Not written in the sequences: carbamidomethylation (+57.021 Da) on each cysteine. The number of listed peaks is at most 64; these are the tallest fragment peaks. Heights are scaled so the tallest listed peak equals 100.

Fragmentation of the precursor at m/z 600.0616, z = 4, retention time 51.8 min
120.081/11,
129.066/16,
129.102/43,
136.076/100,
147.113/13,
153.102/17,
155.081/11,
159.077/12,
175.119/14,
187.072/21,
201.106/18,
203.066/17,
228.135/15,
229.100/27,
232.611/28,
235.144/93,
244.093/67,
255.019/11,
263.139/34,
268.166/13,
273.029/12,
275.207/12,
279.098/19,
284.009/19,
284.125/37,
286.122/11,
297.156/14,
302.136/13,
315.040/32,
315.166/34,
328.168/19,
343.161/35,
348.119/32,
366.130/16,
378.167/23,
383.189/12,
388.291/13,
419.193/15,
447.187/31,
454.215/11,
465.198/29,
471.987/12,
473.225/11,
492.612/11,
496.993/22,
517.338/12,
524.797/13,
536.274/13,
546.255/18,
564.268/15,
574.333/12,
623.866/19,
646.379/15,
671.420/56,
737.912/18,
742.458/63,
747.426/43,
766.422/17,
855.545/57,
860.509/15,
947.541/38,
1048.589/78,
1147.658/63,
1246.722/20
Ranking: {"VYDSVQSSGPMVVTSLTEELKK": "secure, 99%"}
Theoretical neutral mass: 2396.2145 Da
Mass error: +1.2 ppm
Intensity explained: 66%
Bond coverage: 17 of 21
Precursor neutral mass: 2396.217 Da
Annotated peaks:
147.113  y1
275.207  y2
388.291  y3
517.338  y4
646.379  y5
747.426  y6
860.509  y7
947.541  y8
1048.589  y9
524.797  y9^2+
1147.658  y10
574.333  y10^2+
1246.722  y11
623.866  y11^2+
737.912  y13^2+
766.422  y14^2+
263.139  b2
378.167  b3
465.198  b4
564.268  b5
129.102  y1-H2O
447.187  b4-H2O
546.255  b5-H2O
235.144  a2
536.274  a5
155.081  GP internal
201.106  PM-CO internal
203.066  DS internal
228.135  VQ internal
229.100  PM internal
279.098  YD internal
284.125  DSV-H2O internal
286.122  GPM internal
297.156  SVQ-H2O internal
302.136  DSV internal
315.166  SVQ internal
328.168  PMV internal
348.119  YDS-H2O internal
366.130  YDS internal
473.225  LTEE internal
136.076  immonium Y

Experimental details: This one is from Homo sapiens. The protein sample was treated with trypsin for digestion. Fragmentation method: HCD.